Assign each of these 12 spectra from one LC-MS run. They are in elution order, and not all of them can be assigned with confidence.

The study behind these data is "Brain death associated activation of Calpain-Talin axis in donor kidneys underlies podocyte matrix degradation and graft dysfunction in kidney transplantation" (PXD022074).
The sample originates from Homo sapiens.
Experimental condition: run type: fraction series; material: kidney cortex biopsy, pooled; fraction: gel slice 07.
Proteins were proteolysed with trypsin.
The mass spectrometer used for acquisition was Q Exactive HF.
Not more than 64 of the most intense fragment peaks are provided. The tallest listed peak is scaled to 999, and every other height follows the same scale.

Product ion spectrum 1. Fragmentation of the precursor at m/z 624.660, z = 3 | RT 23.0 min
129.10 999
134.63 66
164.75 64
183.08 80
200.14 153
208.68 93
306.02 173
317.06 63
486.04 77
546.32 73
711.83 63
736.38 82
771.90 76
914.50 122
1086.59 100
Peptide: AKEAEGGAATAGPSREQLK via the M+1 peak
ID confidence: probable
Ions assigned: 129.10: y1-H2O, 200.14: b2, 736.38: y15++, 771.90: y16++, 914.50: y8, 1086.59: y10

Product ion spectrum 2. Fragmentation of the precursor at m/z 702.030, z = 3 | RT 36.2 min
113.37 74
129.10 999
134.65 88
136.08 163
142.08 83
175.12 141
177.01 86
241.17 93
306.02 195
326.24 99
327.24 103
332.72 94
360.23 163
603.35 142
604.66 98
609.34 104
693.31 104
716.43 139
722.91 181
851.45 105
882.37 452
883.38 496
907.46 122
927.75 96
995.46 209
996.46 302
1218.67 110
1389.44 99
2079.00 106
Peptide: DGTQQEGAVASTELLKDGKR via the M+1 peak
ID confidence: probable
Ions assigned: 175.12: y1, 360.23: y3, 603.35: y5, 609.34: y11++, 716.43: y6, 722.91: y14++, 851.45: y16++

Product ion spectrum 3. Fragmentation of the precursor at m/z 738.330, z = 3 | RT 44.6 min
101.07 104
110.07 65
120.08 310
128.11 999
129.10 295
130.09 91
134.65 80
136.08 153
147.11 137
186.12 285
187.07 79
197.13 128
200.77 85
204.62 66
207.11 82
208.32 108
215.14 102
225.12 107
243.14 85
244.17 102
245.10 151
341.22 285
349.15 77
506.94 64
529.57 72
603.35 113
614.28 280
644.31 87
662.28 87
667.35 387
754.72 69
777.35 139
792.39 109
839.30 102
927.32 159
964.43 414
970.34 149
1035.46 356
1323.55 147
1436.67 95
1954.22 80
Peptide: (ac)-LSDAGQYLC(cam)QAGDDSNSNKK
ID confidence: possible
Ions assigned: 101.07: immonium Q, 128.11: a1, 129.10: y1-H2O, 130.09: y1-NH3, 136.08: immonium Y, 147.11: y1, 187.07: internal-DA, 215.14: a2, 225.12: b2-H2O, 243.14: b2, 349.15: internal-GQY, 614.28: b6, 662.28: y12++, 777.35: b7, 792.39: y7, 964.43: y9, 1035.46: y10, 1323.55: y12, 1436.67: y13

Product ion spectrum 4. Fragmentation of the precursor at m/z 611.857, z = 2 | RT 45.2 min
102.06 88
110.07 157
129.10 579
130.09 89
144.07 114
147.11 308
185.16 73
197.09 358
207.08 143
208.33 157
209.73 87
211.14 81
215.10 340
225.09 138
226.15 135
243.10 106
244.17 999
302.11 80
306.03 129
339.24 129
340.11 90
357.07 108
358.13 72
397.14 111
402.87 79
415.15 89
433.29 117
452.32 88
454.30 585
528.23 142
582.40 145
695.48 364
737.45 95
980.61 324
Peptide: (ac)-EADGILKPLPK
ID confidence: likely
Ions assigned: 102.06: immonium E, 129.10: y1-H2O, 130.09: y1-NH3, 144.07: a1, 147.11: y1, 211.14: internal-PL, 215.10: a2, 225.09: b2-H2O, 226.15: y2-H2O, 243.10: b2, 244.17: y2, 339.24: y3-H2O, 340.11: b3-H2O, 358.13: b3, 397.14: b4-H2O, 415.15: b4, 433.29: y8++, 452.32: internal-ILKP, 454.30: y4, 528.23: b5, 582.40: y5, 695.48: y6, 980.61: y9

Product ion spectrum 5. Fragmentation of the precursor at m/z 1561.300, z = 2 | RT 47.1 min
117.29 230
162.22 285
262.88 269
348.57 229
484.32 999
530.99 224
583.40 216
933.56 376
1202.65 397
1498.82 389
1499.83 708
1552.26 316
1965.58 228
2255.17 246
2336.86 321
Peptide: VASGPSPGEGISPQSAQAPQAPGDNHVVPVLR via the M+2 peak
ID confidence: possible
Ions assigned: 484.32: y4, 583.40: y5, 933.56: y8, 1202.65: y11, 1498.82: y14, 1499.83: y14 iso1

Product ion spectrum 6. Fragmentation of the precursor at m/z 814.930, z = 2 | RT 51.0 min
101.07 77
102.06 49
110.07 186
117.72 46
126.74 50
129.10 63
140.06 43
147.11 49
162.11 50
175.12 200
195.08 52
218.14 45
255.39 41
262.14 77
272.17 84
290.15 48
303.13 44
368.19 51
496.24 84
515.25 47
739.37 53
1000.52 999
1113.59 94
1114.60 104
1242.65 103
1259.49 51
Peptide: GAGSLELPAWVKEDR via the M+1 peak
ID confidence: probable
Ions assigned: 101.07: a2, 102.06: immonium E, 175.12: y1, 290.15: y2, 368.19: b5-H2O, 515.25: b6, 1000.52: y8, 1242.65: y10

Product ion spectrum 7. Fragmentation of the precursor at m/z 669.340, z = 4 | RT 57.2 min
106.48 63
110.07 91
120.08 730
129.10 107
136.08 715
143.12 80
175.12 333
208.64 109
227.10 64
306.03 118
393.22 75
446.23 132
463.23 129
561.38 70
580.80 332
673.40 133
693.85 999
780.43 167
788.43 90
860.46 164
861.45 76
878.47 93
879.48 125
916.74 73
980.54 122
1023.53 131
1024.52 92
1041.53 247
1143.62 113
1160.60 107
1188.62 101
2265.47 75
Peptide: VGVHIADVSYFVPEGSDLDKVAAER via the M+1 peak
ID confidence: probable
Ions assigned: 110.07: immonium H, 120.08: immonium F, 129.10: a2, 136.08: immonium Y, 175.12: y1, 227.10: internal-PE, 393.22: b4, 446.23: y4, 580.80: y11++, 673.40: y6, 693.85: y13++, 860.46: b9-H2O, 878.47: b9, 879.48: b9 iso1, 1023.53: b10-H2O, 1041.53: b10, 1160.60: y11

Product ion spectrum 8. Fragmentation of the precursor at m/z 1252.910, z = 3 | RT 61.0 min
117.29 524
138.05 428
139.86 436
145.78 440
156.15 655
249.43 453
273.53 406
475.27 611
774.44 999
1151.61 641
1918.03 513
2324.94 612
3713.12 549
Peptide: SVPEIHEQLVTYDEEGGGEMDTTSYDVSVLNSVR via the M+1 peak
ID confidence: possible
Next best: SVPEIHEQ(deam)LVTYDEEGGGEMDTTSYDVSVLNSVR - unlikely
Either deamidation, or the instrument picked a heavier isotope.
Ions assigned, taking the likeliest candidate: 475.27: y4, 774.44: y7, 1151.61: y10

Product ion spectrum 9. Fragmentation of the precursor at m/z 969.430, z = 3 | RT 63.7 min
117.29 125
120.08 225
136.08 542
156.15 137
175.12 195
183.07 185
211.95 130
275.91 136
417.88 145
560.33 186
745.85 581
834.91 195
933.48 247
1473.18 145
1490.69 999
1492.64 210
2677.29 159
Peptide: EADPSNFANFSAYPSEEDMIEWAKR via the M+2 peak
ID confidence: unlikely
Next best: EADPSN(deam)FANFSAYPSEEDMIEWAKR via the M+1 peak - unlikely; EADPSNFAN(deam)FSAYPSEEDMIEWAKR via the M+1 peak - unlikely
Either deamidation, or the instrument picked a heavier isotope.
Ions assigned, taking the likeliest candidate: 120.08: immonium F, 136.08: immonium Y, 175.12: y1, 183.07: b2-H2O, 560.33: y4, 745.85: y12++, 1490.69: y12

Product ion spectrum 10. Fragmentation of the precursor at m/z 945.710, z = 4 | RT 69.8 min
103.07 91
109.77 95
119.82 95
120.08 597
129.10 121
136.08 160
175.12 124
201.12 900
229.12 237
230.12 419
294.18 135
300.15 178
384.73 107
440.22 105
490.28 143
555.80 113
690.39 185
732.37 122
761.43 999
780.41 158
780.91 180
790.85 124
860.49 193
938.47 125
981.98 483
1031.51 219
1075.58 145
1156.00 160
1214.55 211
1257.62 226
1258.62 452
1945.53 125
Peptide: GLEVTDDSPKYNYHLDSSGSYVFENTVATVMALR via the M+1 peak
ID confidence: possible
Ions assigned: 120.08: immonium F, 136.08: immonium Y, 175.12: y1, 201.12: internal-VT, 229.12: internal-EV, 300.15: b3, 490.28: y4, 690.39: y6, 761.43: y7, 860.49: y8, 1075.58: y10, 1156.00: b21-H2O++, 1214.55: b22++

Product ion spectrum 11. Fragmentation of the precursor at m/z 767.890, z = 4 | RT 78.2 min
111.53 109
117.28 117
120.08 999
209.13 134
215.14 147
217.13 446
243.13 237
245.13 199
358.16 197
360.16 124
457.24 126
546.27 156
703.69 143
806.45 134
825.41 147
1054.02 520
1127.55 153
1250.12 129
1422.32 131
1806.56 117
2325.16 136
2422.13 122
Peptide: IEDVLPFFPDFVTIDHFKEAIC(cam)SSLK via the M+1 peak
ID confidence: possible
Ions assigned: 120.08: immonium F, 215.14: a2, 217.13: internal-PF-CO, 243.13: b2, 245.13: internal-PF, 358.16: b3, 360.16: internal-FPD, 457.24: b4, 1054.02: y18++, 1127.55: y19++

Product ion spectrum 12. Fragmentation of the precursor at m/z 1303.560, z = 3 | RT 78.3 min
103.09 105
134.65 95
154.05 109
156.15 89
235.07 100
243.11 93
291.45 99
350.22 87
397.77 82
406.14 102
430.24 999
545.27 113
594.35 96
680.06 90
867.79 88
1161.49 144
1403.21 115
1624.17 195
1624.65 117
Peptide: SM(ox)NGALAFVDTSDC(cam)TVMN(deam)IAEHYMASDVEWDPTGR via the M+1 peak
ID confidence: possible
Next best: SM(ox)NGALAFVDTSDC(cam)TVMNIAEHYMASDVEWDPTGR via the M+2 peak - unlikely
Either deamidation, or the instrument picked a heavier isotope.
Ions assigned, taking the likeliest candidate: 235.07: b2, 243.11: internal-NGA, 406.14: b4, 430.24: y4, 545.27: y5, 1161.49: y20++, 1624.17: y28++